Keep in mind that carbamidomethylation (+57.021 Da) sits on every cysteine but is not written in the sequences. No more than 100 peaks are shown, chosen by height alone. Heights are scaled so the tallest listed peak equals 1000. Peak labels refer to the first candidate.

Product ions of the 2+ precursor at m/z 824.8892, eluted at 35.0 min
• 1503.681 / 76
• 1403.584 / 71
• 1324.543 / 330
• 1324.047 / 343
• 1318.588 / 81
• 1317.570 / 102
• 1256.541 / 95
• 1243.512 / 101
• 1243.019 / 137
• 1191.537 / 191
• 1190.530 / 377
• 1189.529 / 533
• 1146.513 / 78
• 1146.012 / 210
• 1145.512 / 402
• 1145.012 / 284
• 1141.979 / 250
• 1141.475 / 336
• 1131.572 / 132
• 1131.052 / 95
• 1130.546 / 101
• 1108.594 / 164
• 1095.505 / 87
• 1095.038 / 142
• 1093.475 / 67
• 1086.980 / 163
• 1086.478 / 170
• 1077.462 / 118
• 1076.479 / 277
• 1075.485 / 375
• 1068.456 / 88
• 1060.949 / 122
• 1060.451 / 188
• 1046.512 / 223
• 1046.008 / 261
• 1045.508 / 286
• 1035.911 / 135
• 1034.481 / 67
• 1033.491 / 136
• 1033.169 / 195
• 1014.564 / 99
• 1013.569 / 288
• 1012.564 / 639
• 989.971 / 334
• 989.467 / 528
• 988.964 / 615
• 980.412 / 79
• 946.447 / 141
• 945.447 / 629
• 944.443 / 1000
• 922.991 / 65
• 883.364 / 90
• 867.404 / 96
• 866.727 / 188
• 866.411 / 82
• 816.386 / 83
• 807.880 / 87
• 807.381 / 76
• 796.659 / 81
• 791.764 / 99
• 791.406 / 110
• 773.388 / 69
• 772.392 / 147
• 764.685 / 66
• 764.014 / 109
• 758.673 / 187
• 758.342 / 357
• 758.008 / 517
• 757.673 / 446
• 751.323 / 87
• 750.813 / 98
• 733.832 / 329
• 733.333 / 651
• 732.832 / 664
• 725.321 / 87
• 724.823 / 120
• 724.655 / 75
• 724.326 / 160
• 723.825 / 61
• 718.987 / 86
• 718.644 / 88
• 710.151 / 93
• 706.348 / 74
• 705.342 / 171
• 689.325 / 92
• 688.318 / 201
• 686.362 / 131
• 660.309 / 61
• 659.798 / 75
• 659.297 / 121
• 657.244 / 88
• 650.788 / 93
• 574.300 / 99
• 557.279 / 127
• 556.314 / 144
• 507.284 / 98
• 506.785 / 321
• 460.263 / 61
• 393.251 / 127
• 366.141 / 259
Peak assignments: y3 393.251 | b4 460.263 | y4 556.314 | b5-NH3 557.279 | b5 574.300 | y11-NH3^2 650.788 | y11^2 659.297 | y11^2 M+1 659.798 | b6-NH3 688.318 | b6-NH3 M+1 689.325 | b6 705.342 | b6 M+1 706.348 | y12-H2O^2 723.825 | y12-NH3^2 724.326 | y12-NH3^2 M+1 724.823 | y12-NH3^2 M+2 725.321 | y12^2 732.832 | y12^2 M+1 733.333 | y12^2 M+2 733.832 | y6 772.392 | precursor-NH3^2 816.386 | y8 944.443 | y8 M+1 945.447 | y8 M+2 946.447 | y9 1075.485 | y9 M+1 1076.479 | b10 1093.475 | y10 1189.529 | y10 M+1 1190.530 | y10 M+2 1191.537 | b11 1256.541 | y11 1317.570 | b12 1403.584
Best match: LAFQNMN(deam)GSEYFVK (fairly high)
PTMs: deamidation on N7
Formula: C75H109N17O23S
Calculated monoisotopic mass: 1647.7603 Da
Protein's organism: Homo sapiens
Measured neutral mass: 1647.764 Da

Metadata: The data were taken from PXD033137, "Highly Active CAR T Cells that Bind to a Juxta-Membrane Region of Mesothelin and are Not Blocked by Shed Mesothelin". The sample is from Homo sapiens. Sample conditions: material: ascites fluid; extract: anti-mesothelin immunoaffinity purified shed mesothelin, trypsin digest; fraction: fraction 3. Proteins were digested with trypsin. Analysis was carried out on Orbitrap Fusion.